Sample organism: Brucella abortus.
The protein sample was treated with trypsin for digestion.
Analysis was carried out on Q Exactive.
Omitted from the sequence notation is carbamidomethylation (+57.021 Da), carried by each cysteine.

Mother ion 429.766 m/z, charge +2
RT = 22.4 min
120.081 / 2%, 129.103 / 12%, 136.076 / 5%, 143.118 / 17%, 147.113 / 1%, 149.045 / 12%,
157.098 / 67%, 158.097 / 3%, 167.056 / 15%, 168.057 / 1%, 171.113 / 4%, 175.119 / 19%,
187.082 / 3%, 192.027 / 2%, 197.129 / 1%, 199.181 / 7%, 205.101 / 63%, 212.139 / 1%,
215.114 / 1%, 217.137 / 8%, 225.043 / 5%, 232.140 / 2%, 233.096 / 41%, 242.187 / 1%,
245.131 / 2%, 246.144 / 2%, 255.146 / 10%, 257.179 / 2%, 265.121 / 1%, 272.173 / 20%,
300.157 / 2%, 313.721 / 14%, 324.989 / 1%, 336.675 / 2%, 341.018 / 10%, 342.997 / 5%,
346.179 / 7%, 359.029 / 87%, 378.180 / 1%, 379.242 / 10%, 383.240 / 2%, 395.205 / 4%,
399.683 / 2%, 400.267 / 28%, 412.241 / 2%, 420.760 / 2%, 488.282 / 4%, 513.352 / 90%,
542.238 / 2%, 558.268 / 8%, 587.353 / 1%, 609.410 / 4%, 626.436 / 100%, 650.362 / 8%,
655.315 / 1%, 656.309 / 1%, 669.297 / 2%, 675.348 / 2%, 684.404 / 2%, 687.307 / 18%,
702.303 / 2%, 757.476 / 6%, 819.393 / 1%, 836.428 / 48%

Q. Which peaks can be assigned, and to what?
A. y1+ +R (175.119), y2+ +P (272.173), y3+ +K (400.267), y4+ +L (513.352), y4++ (257.179), y5+ +I (626.436), y5++ (313.721), y6+ +M (757.476), y6++ (379.242), b2+ +TM (233.096), b3+ +I (346.179), y2-NH3+ (255.146), y3-NH3+ (383.240), y5-NH3+ (609.410), a2+ (205.101), precursor-H2O++ (420.760), internal-MI-CO (217.137), internal-LK (242.187), internal-MI (245.131)

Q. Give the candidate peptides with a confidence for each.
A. TMILKPR, 99%
Probably mixed in: AVEYYGR, charge 2, m/z 429.21; its peaks: b2+ (171.113), y2+ (232.140), b3+ (300.157), y3+ (395.205), y4+ (558.268), y5+ (687.307)